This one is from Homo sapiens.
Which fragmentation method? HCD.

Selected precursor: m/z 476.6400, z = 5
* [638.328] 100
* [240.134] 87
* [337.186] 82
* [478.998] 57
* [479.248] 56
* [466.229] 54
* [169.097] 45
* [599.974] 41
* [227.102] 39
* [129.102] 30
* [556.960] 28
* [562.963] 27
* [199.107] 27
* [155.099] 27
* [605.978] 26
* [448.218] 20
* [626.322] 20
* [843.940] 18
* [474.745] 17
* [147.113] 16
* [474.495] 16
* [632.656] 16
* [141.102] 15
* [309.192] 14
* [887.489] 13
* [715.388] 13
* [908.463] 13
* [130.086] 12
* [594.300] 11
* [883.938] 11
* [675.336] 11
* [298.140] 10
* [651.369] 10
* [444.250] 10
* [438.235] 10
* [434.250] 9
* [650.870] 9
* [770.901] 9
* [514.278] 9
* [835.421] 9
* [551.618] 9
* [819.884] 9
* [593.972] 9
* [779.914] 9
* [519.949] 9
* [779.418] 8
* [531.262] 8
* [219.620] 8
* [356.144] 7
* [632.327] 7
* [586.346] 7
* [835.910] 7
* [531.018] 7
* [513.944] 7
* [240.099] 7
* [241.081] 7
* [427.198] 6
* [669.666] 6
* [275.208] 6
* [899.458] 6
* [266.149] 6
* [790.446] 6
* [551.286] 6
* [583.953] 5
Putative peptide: PAAPEPEEQEERKPSATQQKK selected as M+1 [85%]
Mods: none
Molecular formula: C100H164N30O37
Theoretical neutral mass: 2377.1874 Da
Share of listed intensity explained: 65%
From protein: Ubiquitin-conjugating enzyme E2 E3 (UBE2E3, Q969T4)
Protein positions: 27-47
Organism: Homo sapiens
Residues whose order the peaks leave open: P1-A2, R12-K13, S15-Q19
Fragment assignments: 129.102 y1-H2O, 130.086 y1-NH3, 141.102 a2, 147.113 y1, 169.097 b2, 199.107 int(PE-CO), 227.102 int(PE), 240.134 b3, 275.208 y2, 298.140 int(APE), 309.192 a4, 337.186 b4, 356.144 int(EPE), 434.250 y11^3, 438.235 a5, 444.250 y8^2, 448.218 b5-H2O, 466.229 b5, 519.949 y13^3, 562.963 y14^3, 586.346 y10^2, 605.978 y15^3, 638.328 y16^3, 650.870 y11^2, 651.369 y11^2+i, 715.388 y12^2, 770.901 y13-NH3^2, 779.418 y13^2, 779.914 y13^2+i, 790.446 y7, 835.421 y14-NH3^2, 843.940 y14^2, 887.489 y8, 899.458 y15-H2O^2, 908.463 y15^2